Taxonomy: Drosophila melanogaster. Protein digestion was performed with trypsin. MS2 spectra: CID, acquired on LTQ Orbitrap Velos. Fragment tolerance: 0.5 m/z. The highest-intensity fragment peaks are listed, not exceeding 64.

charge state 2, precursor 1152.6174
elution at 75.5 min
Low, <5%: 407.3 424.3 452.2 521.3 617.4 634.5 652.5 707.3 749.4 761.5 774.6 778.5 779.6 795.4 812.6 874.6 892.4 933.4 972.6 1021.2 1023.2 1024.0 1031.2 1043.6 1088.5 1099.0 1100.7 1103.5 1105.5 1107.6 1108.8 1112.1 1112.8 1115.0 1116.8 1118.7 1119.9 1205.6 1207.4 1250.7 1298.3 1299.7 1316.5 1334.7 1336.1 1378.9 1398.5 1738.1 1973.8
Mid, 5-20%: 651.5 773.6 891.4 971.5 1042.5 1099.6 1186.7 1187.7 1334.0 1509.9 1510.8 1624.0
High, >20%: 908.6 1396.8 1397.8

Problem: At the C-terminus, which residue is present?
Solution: Lysine, written K.

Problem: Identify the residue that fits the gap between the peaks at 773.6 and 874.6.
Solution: That is a gap of 101.0, so it matches threonine (T) (residue mass 101.0).

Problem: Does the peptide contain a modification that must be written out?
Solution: The answer is no.

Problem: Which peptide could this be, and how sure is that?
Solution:
1. AGEPVNLNIPISGAPTPTIEWK	very high

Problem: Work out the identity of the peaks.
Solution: y6 = 773.6; y6 13C = 774.6; b8-NH3 = 778.5; b8 = 795.4; y15++ = 812.6; y7 = 874.6; b9-NH3 = 891.4; b9-NH3 13C = 892.4; b9 = 908.6; y8 = 971.5; y8 13C = 972.6; y10 = 1099.6; b11 = 1118.7; y11 = 1186.7; b12 = 1205.6; y12 = 1299.7; y13-H2O = 1378.9; y13 = 1396.8; y13 13C = 1397.8; y14 = 1509.9; y14 13C = 1510.8; y15 = 1624.0

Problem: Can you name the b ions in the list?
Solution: b8, b9, b11 and b12.

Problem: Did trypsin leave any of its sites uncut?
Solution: No missed cleavages.